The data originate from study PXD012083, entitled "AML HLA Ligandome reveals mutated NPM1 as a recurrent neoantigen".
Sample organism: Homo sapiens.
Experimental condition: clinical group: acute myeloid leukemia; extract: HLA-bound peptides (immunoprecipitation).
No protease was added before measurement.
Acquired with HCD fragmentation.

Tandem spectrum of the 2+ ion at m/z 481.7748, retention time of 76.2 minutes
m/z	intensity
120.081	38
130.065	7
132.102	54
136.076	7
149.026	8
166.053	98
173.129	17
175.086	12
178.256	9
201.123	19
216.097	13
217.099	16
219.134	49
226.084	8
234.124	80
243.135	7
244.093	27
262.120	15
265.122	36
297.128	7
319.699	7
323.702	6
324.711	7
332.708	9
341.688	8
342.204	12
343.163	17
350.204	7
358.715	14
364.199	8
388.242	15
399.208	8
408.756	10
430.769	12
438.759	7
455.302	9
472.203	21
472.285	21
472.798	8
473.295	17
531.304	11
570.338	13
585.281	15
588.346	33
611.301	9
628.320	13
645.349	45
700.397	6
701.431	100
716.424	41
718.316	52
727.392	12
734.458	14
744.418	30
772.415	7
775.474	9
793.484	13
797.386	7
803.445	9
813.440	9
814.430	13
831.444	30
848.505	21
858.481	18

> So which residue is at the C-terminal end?
Leucine or isoleucine, symbol L/I.

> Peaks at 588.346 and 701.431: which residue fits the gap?
The difference is 113.085, which corresponds to leucine or isoleucine (L/I), residue mass 113.084.

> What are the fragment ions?
y1 +L 132.102, y2 +S 219.134, y5 +RNV 588.346, y6 +L 701.431, y7 +F 848.505, b2 +NF 262.120, b4 +LR 531.304, b5 +N 645.349, b6 +V 744.418, b7 +S 831.444, y2-H2O 201.123, y5-H2O 570.338, b5-NH3 628.320, b6-NH3 727.392, b6-NH3++ 364.199, b7-H2O 813.440, b7-NH3 814.430, a2 234.124, a6 716.424, imm(F) 120.081

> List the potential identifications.
* NFLRNVSL - 99%

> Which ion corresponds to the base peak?
m/z 701.431 is labelled y6, which refers to the last 6 residues (LRNVSL), charge 1+.